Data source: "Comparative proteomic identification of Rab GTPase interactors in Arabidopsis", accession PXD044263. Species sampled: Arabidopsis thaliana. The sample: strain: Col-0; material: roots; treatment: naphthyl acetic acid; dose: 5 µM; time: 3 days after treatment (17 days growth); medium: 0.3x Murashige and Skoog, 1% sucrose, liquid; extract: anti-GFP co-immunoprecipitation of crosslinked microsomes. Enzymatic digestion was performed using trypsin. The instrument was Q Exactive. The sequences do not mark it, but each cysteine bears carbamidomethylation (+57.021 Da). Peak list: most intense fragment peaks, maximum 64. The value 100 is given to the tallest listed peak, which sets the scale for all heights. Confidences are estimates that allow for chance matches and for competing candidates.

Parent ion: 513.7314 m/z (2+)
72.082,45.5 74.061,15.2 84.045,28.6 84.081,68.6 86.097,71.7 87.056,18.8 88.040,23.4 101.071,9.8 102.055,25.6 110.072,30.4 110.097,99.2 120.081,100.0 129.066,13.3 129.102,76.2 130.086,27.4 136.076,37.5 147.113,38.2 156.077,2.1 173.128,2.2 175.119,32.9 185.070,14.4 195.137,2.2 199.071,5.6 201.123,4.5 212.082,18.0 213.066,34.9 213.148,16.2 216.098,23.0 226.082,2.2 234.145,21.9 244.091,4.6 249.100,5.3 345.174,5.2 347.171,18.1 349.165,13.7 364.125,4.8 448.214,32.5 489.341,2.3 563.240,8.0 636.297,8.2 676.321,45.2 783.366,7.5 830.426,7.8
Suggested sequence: NEFCLESK - low
Marked peaks:
72.082,45.5[?] 74.061,15.2[?] 84.045,28.6[imm. E-H2O] 84.081,68.6[imm. K-NH3] 86.097,71.7[imm. L/I] 87.056,18.8[a1+] 88.040,23.4[?] 101.071,9.8[?] 102.055,25.6[imm. E] 110.072,30.4[?] 110.097,99.2[?] 120.081,100.0[imm. F] 129.066,13.3[?] 129.102,76.2[y1-H2O+] 130.086,27.4[y1-NH3+] 136.076,37.5[?] 147.113,38.2[y1+] 156.077,2.1[?] 173.128,2.2[?] 175.119,32.9[?] 185.070,14.4[?] 195.137,2.2[?] 199.071,5.6[?] 201.123,4.5[?] 212.082,18.0[?] 213.066,34.9[?] 213.148,16.2[?] 216.098,23.0[a2+] 226.082,2.2[b2-H2O+] 234.145,21.9[y2+] 244.091,4.6[b2+] 249.100,5.3[?] 345.174,5.2[y3-H2O+] 347.171,18.1[?] 349.165,13.7[?] 364.125,4.8[?] 448.214,32.5[?] 489.341,2.3[?] 563.240,8.0[?] 636.297,8.2[y5+] 676.321,45.2[?] 783.366,7.5[y6+] 830.426,7.8[?]